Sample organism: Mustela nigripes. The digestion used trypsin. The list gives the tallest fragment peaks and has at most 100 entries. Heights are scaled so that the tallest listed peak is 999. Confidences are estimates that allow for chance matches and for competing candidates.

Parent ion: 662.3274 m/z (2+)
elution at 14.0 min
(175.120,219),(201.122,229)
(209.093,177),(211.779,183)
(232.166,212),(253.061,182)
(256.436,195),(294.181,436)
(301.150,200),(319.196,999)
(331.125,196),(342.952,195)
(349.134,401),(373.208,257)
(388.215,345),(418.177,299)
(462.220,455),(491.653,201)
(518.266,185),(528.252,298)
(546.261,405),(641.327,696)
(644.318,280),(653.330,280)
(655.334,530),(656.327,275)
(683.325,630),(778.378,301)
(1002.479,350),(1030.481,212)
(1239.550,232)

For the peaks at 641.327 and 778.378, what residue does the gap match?
The difference is 137.051, which corresponds to histidine (H), residue mass 137.059.

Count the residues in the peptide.
11 residues in total.

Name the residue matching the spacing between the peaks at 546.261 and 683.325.
Subtraction gives 137.064, which matches the residue mass of histidine (H) (137.059).

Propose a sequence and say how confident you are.
(-17.03)-QPISHHPSYFK - 99%

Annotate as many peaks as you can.
209.093 b2
294.181 y2
528.252 b5-H2O
546.261 b5
641.327 y5
653.330 precursor-H2O(2+)
655.334 a6
683.325 b6
778.378 y6
1002.479 y8
1030.481 b9

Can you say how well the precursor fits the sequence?
Compared with the calculated m/z (662.3277), the error amounts to -0.4 ppm.

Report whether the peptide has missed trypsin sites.
No missed cleavages.